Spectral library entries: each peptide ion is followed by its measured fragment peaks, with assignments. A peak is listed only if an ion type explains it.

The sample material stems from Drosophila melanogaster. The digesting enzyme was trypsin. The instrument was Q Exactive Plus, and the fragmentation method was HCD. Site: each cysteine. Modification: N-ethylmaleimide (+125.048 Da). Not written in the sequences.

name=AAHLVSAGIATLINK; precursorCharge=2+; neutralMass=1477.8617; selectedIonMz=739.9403
#m/z (Th)	I	assignment
110.072	37.6	imm(H)
129.103	31.9	y1-H2O
130.087	8.6	y1-NH3
147.113	15.4	y1
185.128	6.8	IA internal
215.139	6.2	TL internal
223.156	6.5	HL-CO internal
244.130	5.6	y2-NH3
251.151	19.2	HL internal
261.156	33.3	y2
262.130	9.7	b3-H2O
280.141	100.0	b3
350.219	5.2	HLV internal
365.230	15.9	a4
374.240	12.8	y3
393.225	75.8	b4
464.300	7.6	a5
487.324	9.7	y4
487.775	9.3	b11-H2O^2
492.294	48.0	b5
496.782	4.7	b11^2
544.317	8.1	b12-H2O^2
561.316	5.0	b6-H2O
579.326	12.2	b6
588.372	8.5	y5
632.351	8.0	b7-H2O
650.362	7.9	b7
659.409	11.9	y6
668.902	42.8	y13^2
730.933	5.3	p-H2O^2
772.495	4.7	y7
820.468	10.9	b9
829.517	23.2	y8
891.507	7.2	b10
900.554	17.3	y9
987.585	65.9	y10
992.556	6.4	b11
1086.653	64.6	y11
1199.737	30.9	y12
1218.722	8.4	b13
//
How sure: very strong